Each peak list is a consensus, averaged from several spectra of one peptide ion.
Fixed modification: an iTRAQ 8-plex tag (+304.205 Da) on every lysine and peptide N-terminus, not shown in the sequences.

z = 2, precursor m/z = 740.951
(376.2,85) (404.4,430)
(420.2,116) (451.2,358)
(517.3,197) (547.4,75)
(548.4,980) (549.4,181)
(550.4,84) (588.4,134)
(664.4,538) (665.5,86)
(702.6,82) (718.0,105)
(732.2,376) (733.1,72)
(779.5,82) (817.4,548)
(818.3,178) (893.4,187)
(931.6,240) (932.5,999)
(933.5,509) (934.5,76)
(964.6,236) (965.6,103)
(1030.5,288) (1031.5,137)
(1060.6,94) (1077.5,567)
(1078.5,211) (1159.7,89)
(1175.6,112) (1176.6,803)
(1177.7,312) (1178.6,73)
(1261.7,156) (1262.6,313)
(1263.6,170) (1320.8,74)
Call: VLANDNVK (0.99)
Modified residues: only the fixed ones; Elemental formula: C51[13C]14H113N17[15N]2O19; Theoretical neutral mass: 1479.8871 Da; Share of listed intensity explained: 46%; Source protein: Chaperonin 60 subunit beta 2, chloroplastic (CPN60B2, Q9LJE4); Protein positions: 521-528; Taxon: Arabidopsis thaliana; Order taken from the database: N6-V7
What each peak is: y7 (1077.5) | b5 (817.4) | y3 (664.4) | b1 (404.4) | precursor-18(2+) (732.2) | y1 (451.2) | b7 (1030.5) | y6 (964.6) | y7 M+1 (1078.5) | b2 (517.3) | y5 (893.4) | b5 M+1 (818.3) | b7 M+1 (1031.5) | b3 (588.4) | y6 M+1 (965.6) | y7-17 (1060.6) | y3 M+1 (665.5) | a1 (376.2) | y4 (779.5)

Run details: The sample material stems from Arabidopsis thaliana. Acquired with CID fragmentation. The fragment scans are low resolution (about ±0.5 m/z).